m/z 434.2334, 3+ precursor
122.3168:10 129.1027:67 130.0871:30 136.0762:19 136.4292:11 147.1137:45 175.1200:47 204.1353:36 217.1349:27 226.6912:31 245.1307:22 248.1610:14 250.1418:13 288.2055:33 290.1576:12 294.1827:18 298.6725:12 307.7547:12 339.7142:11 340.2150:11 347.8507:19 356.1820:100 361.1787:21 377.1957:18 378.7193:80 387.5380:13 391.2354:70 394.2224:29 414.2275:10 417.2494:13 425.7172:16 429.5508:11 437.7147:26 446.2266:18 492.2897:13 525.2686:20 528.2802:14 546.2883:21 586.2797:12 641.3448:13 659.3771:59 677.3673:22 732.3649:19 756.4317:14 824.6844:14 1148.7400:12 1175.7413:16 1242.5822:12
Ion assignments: y1 = 147.1137; y2 = 294.1827; y3 = 391.2354; y4 = 492.2897; y6 = 677.3673; b3 = 394.2224; b4 = 525.2686; y1-H2O = 129.1027; y1-NH3 = 130.0871; y5-NH3 = 546.2883; b3-NH3 = 377.1957; b6-NH3(2+) = 361.1787
Proposed peptides: {"KQHMVNATPFK": "99%"}
PTMs: none
Chemical formula: C58H93N17O15S
Calculated mass: 1299.6758 Da
Mass error: +2.0 ppm
Bond coverage: 7 of 10
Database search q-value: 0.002
Protein match: Interferon-stimulated 20 kDa exonuclease-like 2 (ISG20L2, Q9H9L3)
Species: Homo sapiens
Order not fixed by the main ion series: K1-H3, N6-A7

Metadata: Sample origin: Homo sapiens. Sample details: strain: HEK293T; material: nuclear extract; extract: pull-down with biotinylated G4-containing core promoter DNA; treatment: vehicle (DMSO). Proteins were subjected to digestion with trypsin. The measurements used Orbitrap Exploris 480 as the mass spectrometer and HCD for fragmentation.